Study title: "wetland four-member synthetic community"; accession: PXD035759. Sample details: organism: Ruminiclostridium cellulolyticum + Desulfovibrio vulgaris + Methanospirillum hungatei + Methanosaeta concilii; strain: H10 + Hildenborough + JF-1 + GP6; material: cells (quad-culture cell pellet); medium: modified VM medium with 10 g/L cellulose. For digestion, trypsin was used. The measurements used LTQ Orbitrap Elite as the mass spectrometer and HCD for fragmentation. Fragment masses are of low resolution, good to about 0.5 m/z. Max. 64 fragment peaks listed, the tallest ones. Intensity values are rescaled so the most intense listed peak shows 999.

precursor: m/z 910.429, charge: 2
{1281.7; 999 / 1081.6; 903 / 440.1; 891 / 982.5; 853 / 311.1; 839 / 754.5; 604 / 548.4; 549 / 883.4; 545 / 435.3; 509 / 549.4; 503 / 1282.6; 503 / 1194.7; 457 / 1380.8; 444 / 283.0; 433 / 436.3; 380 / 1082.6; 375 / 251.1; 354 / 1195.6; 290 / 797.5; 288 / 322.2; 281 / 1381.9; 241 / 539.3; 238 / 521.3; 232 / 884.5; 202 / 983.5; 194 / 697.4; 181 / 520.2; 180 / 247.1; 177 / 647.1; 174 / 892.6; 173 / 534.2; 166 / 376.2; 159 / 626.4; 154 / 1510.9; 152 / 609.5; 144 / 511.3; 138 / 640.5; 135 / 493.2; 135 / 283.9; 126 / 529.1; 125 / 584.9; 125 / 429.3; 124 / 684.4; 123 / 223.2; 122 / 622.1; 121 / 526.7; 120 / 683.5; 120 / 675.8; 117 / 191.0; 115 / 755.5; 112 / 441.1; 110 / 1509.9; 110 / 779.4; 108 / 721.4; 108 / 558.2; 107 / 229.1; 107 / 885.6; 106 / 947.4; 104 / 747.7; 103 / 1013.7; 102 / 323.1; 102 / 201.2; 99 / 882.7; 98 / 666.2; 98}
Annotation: y5 = 534.2 | y6 = 697.4 | y7 = 754.5 | y8 = 883.4 | y9 = 982.5 | y10 = 1081.6 | y11 = 1194.7 | y12 = 1281.7 | y13 = 1380.8 | y14 = 1509.9 | b2 = 311.1 | b3 = 440.1 | b4 = 539.3 | b5 = 626.4 | b4-H2O = 521.3 | b6-H2O = 721.4 | a2 = 283.0 | a4 = 511.3 | b3 13C = 441.1 | y7 13C = 755.5 | y8 13C = 884.5 | y9 13C = 983.5 | y10 13C = 1082.6 | y11 13C = 1195.6 | y12 13C = 1282.6 | y13 13C = 1381.9
Proposed sequence: M[Oxidation]YEVSLVVEGYQSSGR
Assignment confidence: almost certain, 99%
Modified residues: oxidation on M1
Chemical formula: C78H122N20O28S
Monoisotopic mass: 1818.8458 Da
Bond coverage: 10 of 15
Protein match: Endo-1,4-beta-xylanase (Ccel_0750, B8I7X1)
Measured neutral mass: 1818.843 Da
Order taken from the database: M1-Y2, Q12-R16